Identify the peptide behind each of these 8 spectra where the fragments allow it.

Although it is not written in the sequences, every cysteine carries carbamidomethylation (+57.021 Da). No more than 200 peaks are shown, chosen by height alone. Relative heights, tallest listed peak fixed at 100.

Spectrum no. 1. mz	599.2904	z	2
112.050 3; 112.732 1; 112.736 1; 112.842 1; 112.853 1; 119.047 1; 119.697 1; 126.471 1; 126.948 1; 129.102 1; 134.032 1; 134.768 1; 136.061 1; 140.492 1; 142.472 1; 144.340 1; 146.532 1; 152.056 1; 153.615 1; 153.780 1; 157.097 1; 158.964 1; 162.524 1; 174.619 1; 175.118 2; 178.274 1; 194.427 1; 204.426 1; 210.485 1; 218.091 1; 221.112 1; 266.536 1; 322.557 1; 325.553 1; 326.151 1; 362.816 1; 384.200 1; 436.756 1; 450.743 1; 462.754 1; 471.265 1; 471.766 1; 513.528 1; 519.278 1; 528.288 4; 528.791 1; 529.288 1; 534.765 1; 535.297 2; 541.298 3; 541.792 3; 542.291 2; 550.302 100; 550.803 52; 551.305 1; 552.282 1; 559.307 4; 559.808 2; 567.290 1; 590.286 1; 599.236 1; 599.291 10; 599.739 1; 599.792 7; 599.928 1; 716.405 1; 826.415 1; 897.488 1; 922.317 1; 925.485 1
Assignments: none
ID: unassigned

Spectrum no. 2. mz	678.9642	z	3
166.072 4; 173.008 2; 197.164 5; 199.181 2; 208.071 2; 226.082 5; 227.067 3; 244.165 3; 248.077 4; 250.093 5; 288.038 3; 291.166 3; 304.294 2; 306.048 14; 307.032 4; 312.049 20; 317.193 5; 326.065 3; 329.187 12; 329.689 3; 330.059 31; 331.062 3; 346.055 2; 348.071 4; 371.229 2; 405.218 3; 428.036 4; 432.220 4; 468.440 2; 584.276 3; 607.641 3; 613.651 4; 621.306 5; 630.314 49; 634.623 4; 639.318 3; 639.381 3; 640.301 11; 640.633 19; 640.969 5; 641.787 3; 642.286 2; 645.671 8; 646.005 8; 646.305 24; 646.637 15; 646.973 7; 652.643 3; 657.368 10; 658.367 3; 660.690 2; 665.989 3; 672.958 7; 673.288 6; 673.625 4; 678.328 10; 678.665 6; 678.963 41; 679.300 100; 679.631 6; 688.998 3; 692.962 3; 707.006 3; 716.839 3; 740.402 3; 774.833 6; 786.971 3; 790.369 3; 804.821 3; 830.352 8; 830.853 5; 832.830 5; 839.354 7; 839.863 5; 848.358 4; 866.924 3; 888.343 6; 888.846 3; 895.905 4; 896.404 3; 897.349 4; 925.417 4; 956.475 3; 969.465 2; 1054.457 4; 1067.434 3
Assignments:
317.193,y3
329.187,y6^2
329.689,y6^2+i
371.229,b3
432.220,y4
584.276,y10^2
641.787,y11^2
642.286,y11^2+i
646.305,prec-H3PO4^3
646.637,prec-H3PO4^3+i
646.973,prec-H3PO4^3+2i
657.368,y6
658.367,y6+i
672.958,prec-H2O^3
673.288,prec-H2O^3+i
673.625,prec-H2O^3+2i
678.963,prec^3
740.402,y7-H3PO4
832.830,y15^2
848.358,y16-H3PO4^2
888.343,y16-H2O^2
888.846,y16-H2O^2+i
897.349,y16^2
925.417,y8
956.475,y9-H3PO4
1054.457,y9
ID: KIEGGS[+79.9663]TDIEST[+79.9663]PKDAAR
Confidence: 50%
Other possibilities: KIEGGST[+79.9663]DIEST[+79.9663]PKDAAR (prob. 35%); KIEGGS[+79.9663]TDIES[+79.9663]TPKDAAR (prob. 5%); KIEGGST[+79.9663]DIES[+79.9663]TPKDAAR (prob. 5%)
Positional isomers that this scan does not fully resolve.

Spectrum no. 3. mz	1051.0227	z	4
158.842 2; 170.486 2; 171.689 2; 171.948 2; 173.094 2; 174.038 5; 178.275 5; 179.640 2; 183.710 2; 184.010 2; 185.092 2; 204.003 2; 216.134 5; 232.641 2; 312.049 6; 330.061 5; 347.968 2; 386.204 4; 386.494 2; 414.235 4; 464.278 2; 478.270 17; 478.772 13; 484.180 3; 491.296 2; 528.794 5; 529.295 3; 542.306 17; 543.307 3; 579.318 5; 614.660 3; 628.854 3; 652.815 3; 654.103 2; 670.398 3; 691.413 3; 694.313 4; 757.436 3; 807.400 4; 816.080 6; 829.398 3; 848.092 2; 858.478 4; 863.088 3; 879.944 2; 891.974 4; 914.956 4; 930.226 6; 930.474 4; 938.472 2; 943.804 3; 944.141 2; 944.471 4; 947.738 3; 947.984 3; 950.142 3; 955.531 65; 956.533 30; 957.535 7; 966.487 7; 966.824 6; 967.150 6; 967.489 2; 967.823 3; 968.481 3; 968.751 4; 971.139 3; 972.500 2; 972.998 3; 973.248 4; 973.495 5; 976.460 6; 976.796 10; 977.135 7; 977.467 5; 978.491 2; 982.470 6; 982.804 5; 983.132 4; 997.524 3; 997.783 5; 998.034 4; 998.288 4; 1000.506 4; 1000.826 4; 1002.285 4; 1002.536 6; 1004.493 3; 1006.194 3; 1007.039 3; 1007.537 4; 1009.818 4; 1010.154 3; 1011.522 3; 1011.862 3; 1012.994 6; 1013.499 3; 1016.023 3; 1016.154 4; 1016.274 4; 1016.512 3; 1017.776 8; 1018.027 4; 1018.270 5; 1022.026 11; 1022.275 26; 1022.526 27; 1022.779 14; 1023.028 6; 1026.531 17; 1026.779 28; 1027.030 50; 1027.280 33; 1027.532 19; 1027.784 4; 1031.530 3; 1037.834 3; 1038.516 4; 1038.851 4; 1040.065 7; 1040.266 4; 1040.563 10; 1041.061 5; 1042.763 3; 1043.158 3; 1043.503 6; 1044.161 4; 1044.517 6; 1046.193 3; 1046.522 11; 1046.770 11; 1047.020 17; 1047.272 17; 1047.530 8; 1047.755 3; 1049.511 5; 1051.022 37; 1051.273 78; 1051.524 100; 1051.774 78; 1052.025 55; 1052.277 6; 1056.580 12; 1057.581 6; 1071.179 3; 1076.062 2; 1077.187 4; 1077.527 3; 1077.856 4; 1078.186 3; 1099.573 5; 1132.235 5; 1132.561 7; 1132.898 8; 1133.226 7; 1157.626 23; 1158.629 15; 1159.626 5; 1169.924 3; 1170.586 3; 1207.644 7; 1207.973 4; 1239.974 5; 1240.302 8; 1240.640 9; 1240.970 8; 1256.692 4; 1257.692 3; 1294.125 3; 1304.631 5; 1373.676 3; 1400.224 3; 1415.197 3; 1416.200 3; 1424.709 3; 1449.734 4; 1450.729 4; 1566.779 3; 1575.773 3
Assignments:
173.094,internal-TA
216.134,b2
386.204,b4-H3PO4
414.235,internal-PTSK
478.270,y9^2
478.772,y9^2+i
484.180,b4
528.794,y10^2
529.295,y10^2+i
542.306,y5
543.307,y5+i
579.318,y11^2
628.854,y12^2
652.815,b12^2
670.398,y6
694.313,b6
757.436,y7
807.400,b7
829.398,b15^2
858.478,y8
863.088,b24^3
891.974,y17^2
955.531,y9
956.533,y9+i
957.535,y9+2i
966.487,y27^3
966.824,y27^3+i
967.150,y27^3+2i
967.489,y27^3+3i
978.491,b18^2
982.470,b27^3
982.804,b27^3+i
983.132,b27^3+2i
1012.994,b19-H3PO4^2
1013.499,b19-H3PO4^2+i
1026.531,prec-H3PO4^4
1026.779,prec-H3PO4^4+i
1027.030,prec-H3PO4^4+2i
1027.280,prec-H3PO4^4+3i
1040.065,y20^2
1040.563,y20^2+i
1041.061,y20^2+2i
1046.522,prec-H2O^4
1046.770,prec-NH3^4
1047.020,prec-NH3^4+i
1047.272,prec-NH3^4+2i
1047.530,prec-NH3^4+3i
1051.022,prec^4
1051.273,prec^4+i
1051.524,prec^4+2i
1051.774,prec^4+3i
1056.580,y10
1057.581,y10+i
1132.235,y32^3
1132.561,y32^3+i
1132.898,y32^3+2i
1133.226,y32^3+3i
1157.626,y11
1158.629,y11+i
1159.626,y11+2i
1169.924,y33^3
1239.974,y35^3
1240.302,y35^3+i
1240.640,y35^3+2i
1240.970,y35^3+3i
1256.692,y12
1257.692,y12+i
1294.125,b24^2
1304.631,b12
1373.676,b26-H3PO4^2
1400.224,y27-H3PO4^2
ID: SKTS[+79.9663]PIISTAHTPQQVAQS[+79.9663]PKAPAQETVTTPTSKPAQAR
Confidence: 70%
Other possibilities: SKT[+79.9663]SPIISTAHTPQQVAQS[+79.9663]PKAPAQETVTTPTSKPAQAR (prob. 10%); SKTS[+79.9663]PIISTAHT[+79.9663]PQQVAQSPKAPAQETVTTPTSKPAQAR (prob. 5%); another sequence or form (prob. 15%)
Positional isomers that this scan does not fully resolve.

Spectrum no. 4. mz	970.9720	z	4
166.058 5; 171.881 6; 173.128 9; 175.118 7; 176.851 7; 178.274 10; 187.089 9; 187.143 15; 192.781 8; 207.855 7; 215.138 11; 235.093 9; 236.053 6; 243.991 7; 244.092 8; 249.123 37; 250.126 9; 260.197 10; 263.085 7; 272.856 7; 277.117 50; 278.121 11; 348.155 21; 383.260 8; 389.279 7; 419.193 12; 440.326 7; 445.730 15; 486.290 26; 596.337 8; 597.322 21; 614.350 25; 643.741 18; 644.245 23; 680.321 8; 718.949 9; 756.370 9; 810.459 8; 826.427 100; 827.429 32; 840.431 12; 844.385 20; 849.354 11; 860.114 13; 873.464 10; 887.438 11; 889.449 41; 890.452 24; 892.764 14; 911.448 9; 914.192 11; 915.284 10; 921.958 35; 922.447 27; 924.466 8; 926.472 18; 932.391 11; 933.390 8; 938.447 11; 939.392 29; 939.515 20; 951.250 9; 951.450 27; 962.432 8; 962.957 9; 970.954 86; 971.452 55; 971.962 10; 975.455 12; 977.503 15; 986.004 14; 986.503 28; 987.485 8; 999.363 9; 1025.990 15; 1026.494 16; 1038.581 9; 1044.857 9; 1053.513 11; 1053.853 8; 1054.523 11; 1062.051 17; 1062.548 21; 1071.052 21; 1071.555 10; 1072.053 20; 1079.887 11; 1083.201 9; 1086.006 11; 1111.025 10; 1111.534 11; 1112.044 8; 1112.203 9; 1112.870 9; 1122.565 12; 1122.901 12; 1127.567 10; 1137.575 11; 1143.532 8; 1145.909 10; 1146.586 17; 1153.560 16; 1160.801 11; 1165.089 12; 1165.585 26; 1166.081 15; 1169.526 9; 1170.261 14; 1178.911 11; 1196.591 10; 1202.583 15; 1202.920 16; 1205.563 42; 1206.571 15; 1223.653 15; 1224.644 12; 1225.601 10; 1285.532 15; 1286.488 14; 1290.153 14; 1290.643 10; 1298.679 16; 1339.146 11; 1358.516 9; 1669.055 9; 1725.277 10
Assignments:
249.123,a2
250.126,a2+i
260.197,y2
277.117,b2
278.121,b2+i
348.155,b3
419.193,b4
486.290,y4
596.337,y5-H2O
597.322,y5-NH3
614.350,y5
680.321,b13^2
756.370,b15-H2O^2
826.427,y7
827.429,y7+i
849.354,b8
892.764,y25^3
926.472,y17-H3PO4^2
939.515,y8
970.954,prec^4
975.455,y17^2
1025.990,y18^2
1026.494,y18^2+i
1038.581,y9
1053.513,b21^2
1062.051,y20-H3PO4^2
1062.548,y20-H3PO4^2+i
1111.025,y20^2
1111.534,y20^2+i
1112.044,y20^2+2i
1127.567,y21-H3PO4^2
1205.563,b11
1206.571,b11+i
1223.653,y11
1224.644,y11+i
ID: FEAAESDVKVEPGLGMGITSSQS[+79.9663]EKGQVLPDQPEIK
Confidence: 45%
Other possibilities: FEAAESDVKVEPGLGMGITSS[+79.9663]QSEKGQVLPDQPEIK (prob. 30%); FEAAESDVKVEPGLGMGITS[+79.9663]SQSEKGQVLPDQPEIK (prob. 25%)
Positional isomers that this scan does not fully resolve.

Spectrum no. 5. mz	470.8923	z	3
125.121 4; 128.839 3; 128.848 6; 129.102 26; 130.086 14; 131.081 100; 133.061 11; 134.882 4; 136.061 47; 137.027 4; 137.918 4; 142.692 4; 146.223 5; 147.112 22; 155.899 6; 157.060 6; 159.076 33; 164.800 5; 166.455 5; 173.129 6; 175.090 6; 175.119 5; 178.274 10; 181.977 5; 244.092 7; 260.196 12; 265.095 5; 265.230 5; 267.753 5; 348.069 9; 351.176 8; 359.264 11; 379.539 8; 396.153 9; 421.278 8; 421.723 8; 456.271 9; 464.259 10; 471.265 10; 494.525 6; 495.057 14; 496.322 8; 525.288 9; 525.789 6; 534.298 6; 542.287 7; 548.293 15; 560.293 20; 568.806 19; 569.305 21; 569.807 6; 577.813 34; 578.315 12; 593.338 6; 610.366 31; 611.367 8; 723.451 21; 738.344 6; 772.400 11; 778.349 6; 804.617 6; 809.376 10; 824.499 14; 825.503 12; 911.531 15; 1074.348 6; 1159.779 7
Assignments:
129.102,y1-H2O
130.086,y1-NH3
131.081,a2
147.112,y1
159.076,b2
260.196,y2
351.176,internal-NHV
359.264,y3
456.271,y8^2
464.259,internal-INHV
496.322,y4
534.298,y10-H3PO4^2
577.813,y11-H3PO4^2
578.315,y11-H3PO4^2+i
593.338,y5-NH3
610.366,y5
611.367,y5+i
723.451,y6
824.499,y7
825.503,y7+i
911.531,y8
ID: SASS[+79.9663]SSTINHVLK
Confidence: 65%
Other possibilities: SAS[+79.9663]SSSTINHVLK (prob. 20%); SASSS[+79.9663]STINHVLK (prob. 15%)
Positional isomers that this scan does not fully resolve.

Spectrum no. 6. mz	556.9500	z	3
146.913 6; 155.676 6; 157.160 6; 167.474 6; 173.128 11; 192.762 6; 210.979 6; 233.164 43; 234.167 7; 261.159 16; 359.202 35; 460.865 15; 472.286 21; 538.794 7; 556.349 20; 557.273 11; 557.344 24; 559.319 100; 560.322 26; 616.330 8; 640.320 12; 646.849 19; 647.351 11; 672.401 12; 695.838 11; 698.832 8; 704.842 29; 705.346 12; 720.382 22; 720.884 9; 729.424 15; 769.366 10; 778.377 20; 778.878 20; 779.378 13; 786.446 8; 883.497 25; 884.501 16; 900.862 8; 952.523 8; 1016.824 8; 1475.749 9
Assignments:
233.164,a2
234.167,a2+i
261.159,b2
359.202,y3
472.286,y4
559.319,y5
560.322,y5+i
640.320,y12^2
672.401,y6
695.838,y13-H2O^2
704.842,y13^2
705.346,y13^2+i
729.424,y7
769.366,y14-H2O^2
778.377,y14^2
778.878,y14^2+i
779.378,y14^2+2i
786.446,y8
883.497,y9
884.501,y9+i
952.523,y10-H3PO4
ID: LFEKTS[+79.9663]PGGLSISPR
Confidence: 95%
Modified residues: phosphorylation on S6
Backbone bonds with an ion: 10 of 14

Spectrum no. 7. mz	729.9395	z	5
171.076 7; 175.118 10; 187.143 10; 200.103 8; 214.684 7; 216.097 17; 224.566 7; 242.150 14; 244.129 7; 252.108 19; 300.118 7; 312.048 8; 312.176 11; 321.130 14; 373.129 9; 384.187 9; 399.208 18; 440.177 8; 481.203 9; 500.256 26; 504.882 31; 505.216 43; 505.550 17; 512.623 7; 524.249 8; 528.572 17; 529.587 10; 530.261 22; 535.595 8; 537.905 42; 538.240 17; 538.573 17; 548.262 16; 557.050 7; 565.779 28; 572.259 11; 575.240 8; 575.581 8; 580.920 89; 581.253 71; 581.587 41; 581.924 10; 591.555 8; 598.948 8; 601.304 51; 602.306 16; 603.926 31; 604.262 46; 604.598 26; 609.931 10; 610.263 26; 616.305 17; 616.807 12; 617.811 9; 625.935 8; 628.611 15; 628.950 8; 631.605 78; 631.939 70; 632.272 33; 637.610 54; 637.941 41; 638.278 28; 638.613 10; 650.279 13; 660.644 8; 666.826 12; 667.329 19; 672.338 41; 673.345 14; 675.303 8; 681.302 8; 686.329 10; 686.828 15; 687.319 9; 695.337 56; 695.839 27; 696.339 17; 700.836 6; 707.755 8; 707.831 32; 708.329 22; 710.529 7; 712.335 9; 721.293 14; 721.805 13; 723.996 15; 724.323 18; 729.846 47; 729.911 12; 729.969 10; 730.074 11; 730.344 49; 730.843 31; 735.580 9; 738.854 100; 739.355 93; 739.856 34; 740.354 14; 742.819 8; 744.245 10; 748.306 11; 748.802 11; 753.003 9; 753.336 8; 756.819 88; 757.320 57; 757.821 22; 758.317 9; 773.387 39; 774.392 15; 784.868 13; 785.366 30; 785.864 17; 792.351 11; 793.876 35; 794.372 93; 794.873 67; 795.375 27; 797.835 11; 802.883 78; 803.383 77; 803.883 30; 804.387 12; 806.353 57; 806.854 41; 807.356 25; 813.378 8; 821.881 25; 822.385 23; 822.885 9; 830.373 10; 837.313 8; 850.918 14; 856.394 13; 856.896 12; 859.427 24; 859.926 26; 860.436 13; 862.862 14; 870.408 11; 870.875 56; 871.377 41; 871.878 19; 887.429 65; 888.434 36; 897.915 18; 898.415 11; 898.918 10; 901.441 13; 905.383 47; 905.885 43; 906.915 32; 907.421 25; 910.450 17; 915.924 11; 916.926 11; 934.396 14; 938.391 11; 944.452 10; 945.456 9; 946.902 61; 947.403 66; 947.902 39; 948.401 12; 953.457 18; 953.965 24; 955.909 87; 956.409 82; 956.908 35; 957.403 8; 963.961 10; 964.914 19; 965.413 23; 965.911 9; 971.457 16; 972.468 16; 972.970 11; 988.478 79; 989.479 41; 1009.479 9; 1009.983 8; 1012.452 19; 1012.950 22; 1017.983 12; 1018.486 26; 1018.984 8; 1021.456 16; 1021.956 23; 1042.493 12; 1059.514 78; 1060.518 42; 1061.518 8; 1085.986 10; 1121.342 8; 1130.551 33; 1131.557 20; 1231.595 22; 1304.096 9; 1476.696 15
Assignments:
175.118,y1
200.103,internal-AQ
216.097,internal-QS
242.150,internal-LQ
244.129,internal-TAA
252.108,b2
312.176,y2
321.130,b3-H3PO4
399.208,y3
481.203,b13^3
500.256,y4
504.882,b14^3
505.216,b14^3+i
505.550,b14^3+2i
530.261,y10^2
535.595,y16^3
537.905,b15^3
538.240,b15^3+i
538.573,b15^3+2i
565.779,y11^2
580.920,b16^3
581.253,b16^3+i
581.587,b16^3+2i
581.924,b16^3+3i
601.304,y5
602.306,y5+i
609.931,b17^3
616.305,y12^2
616.807,y12^2+i
666.826,y13^2
667.329,y13^2+i
672.338,y6
673.345,y6+i
681.302,b19^3
686.329,y14-H2O^2
686.828,y14-NH3^2
687.319,y14-NH3^2+i
695.337,y14^2
695.839,y14^2+i
696.339,y14^2+2i
707.831,b14-H3PO4^2
708.329,b14-H3PO4^2+i
721.293,b13^2
721.805,b13^2+i
723.996,b20^3
724.323,b20^3+i
738.854,y15^2
739.355,y15^2+i
739.856,y15^2+2i
740.354,y15^2+3i
744.245,b6
748.306,b14-NH3^2
748.802,b14-NH3^2+i
753.003,b21^3
753.336,b21^3+i
756.819,b14^2
757.320,b14^2+i
757.821,b14^2+2i
758.317,b14^2+3i
773.387,y7
774.392,y7+i
793.876,y16-H2O^2
794.372,y16-NH3^2
794.873,y16-NH3^2+i
795.375,y16-NH3^2+2i
797.835,b15-NH3^2
802.883,y16^2
803.383,y16^2+i
803.883,y16^2+2i
804.387,y16^2+3i
806.353,b15^2
806.854,b15^2+i
807.356,b15^2+2i
821.881,b16-H3PO4^2
822.385,b16-H3PO4^2+i
822.885,b16-H3PO4^2+2i
850.918,y17-NH3^2
859.427,y17^2
859.926,y17^2+i
860.436,y17^2+2i
870.408,y8-NH3
870.875,b16^2
871.377,b16^2+i
871.878,b16^2+2i
887.429,y8
888.434,y8+i
901.441,y18-NH3^2
905.383,b17-H2O^2
905.885,b17-H2O^2+i
915.924,b18-H3PO4^2
944.452,y19-H2O^2
953.457,y19^2
953.965,y19^2+i
955.909,b18-H2O^2
956.409,b18-H2O^2+i
956.908,b18-H2O^2+2i
957.403,b18-H2O^2+3i
964.914,b18^2
965.413,b18^2+i
965.911,b18^2+2i
971.457,y9-NH3
972.468,y9-NH3+i
988.478,y9
989.479,y9+i
1009.479,y20-NH3^2
1009.983,y20-NH3^2+i
1012.452,b19-H2O^2
1012.950,b19-H2O^2+i
1017.983,y20^2
1018.486,y20^2+i
1018.984,y20^2+2i
1021.456,b19^2
1021.956,b19^2+i
1042.493,y10-NH3
1059.514,y10
1060.518,y10+i
1061.518,y10+2i
1130.551,y11
1131.557,y11+i
1231.595,y12
1476.696,y15
ID: NHS[+79.9663]TSHPSRGTAQAVESTLQSGTTAATNTATTSHR
Confidence: 65%
Other possibilities: NHSTS[+79.9663]HPSRGTAQAVESTLQSGTTAATNTATTSHR (prob. 20%); NHST[+79.9663]SHPSRGTAQAVESTLQSGTTAATNTATTSHR (prob. 10%)
Positional isomers that this scan does not fully resolve.

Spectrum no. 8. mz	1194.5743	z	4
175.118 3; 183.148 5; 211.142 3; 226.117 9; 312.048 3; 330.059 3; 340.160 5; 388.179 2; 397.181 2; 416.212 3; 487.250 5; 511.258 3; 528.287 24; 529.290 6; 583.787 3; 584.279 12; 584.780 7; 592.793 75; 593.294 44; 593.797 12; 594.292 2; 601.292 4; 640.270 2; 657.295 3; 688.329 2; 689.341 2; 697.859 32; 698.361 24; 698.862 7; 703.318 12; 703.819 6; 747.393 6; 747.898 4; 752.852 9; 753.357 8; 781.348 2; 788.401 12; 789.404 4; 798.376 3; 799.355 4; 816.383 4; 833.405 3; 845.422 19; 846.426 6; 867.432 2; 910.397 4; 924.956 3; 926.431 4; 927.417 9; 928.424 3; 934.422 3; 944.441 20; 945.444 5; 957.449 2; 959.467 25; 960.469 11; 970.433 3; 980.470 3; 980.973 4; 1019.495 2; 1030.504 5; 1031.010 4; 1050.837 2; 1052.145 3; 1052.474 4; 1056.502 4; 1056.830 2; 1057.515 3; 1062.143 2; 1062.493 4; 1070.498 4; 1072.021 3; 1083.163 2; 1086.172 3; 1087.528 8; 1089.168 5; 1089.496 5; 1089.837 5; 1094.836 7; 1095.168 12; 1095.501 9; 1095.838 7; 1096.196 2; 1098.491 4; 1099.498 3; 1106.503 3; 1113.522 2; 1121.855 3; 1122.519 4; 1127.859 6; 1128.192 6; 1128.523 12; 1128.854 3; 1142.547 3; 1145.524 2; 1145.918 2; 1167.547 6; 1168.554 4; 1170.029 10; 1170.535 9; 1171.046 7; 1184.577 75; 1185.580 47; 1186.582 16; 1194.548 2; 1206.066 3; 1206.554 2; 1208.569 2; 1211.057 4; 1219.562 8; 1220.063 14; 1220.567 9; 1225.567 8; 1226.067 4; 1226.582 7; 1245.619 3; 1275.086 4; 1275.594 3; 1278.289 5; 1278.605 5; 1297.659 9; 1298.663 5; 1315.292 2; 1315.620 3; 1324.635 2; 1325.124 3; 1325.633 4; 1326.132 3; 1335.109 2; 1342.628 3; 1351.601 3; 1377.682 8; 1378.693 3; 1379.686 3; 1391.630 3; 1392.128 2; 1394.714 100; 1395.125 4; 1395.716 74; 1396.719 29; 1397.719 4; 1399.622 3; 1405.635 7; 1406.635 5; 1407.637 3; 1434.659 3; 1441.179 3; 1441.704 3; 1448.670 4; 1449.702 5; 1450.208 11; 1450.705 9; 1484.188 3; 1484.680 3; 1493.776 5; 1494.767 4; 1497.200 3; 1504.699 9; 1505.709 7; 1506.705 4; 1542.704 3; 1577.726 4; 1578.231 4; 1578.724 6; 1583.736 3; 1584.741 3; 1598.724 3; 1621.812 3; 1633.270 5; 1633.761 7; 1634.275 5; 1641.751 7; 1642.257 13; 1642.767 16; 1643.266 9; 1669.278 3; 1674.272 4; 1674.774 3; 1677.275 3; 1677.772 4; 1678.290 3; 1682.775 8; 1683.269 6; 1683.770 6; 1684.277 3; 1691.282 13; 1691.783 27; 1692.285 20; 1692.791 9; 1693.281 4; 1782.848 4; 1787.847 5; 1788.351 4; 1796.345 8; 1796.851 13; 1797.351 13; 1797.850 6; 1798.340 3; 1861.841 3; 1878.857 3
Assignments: none
ID: not identified

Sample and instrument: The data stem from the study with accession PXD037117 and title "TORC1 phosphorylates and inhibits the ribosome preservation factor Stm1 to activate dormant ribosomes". Organisms in this study: Saccharomyces cerevisiae and Homo sapiens. Mass spectrometer: Orbitrap Fusion Lumos.